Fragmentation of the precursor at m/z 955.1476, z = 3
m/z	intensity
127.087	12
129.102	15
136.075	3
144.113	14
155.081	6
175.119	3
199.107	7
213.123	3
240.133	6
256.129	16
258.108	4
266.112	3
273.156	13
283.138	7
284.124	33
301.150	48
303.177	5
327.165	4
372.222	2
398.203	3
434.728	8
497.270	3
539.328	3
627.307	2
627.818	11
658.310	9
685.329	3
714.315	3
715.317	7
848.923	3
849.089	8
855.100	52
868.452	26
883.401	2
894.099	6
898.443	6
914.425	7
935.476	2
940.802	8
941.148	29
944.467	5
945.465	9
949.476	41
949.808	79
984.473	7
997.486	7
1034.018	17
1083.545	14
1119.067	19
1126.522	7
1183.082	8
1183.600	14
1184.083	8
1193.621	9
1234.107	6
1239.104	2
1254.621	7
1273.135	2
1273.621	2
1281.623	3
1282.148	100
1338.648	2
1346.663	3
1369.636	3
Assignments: 144.11 a1; 175.12 y1; 199.11 internal-PT; 258.11 internal-EQ; 273.16 a2; 283.14 b2-18; 284.12 b2-17; 301.15 b2; 303.18 y2; 327.17 internal-PTQ; 398.20 b3; 434.73 y7^2; 497.27 internal-PTQAV; 627.31 b5; 627.82 y10^2; 658.31 y5; 685.33 y11^2; 855.10 y22^3; 868.45 y7; 949.48 prec-17^3; 949.81 prec-17^3 M+1; 984.47 y16^2; 997.49 y8; 1034.02 y17^2; 1083.55 y18^2; 1119.07 y19^2; 1126.52 y9; 1183.08 y20^2; 1254.62 y10; 1273.14 y22-18^2; 1273.62 y22-17^2; 1282.15 y22^2; 1346.66 y23^2; 1369.64 y11
Best hit: K[Carbamyl]EPTQAVVEEQVLDKEEPLPEEQR
Match confidence: low
Other candidates: [Carbamyl]-KEPTQAVVEEQVLDKEEPLPEEQR (low)
Protein match: Band 4.1-like protein 2 (EPB41L2, O43491)
Taxon: Homo sapiens

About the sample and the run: Taxon: Homo sapiens. Sample details: material: cells; strain: 143B.TK- and its rho0 derivative (mixed); method: SILAC labelling, Q Exactive; silac mix: rho0 cells versus parental 143B.TK- cells. Proteolytic enzyme: trypsin. Fragmentation | HCD.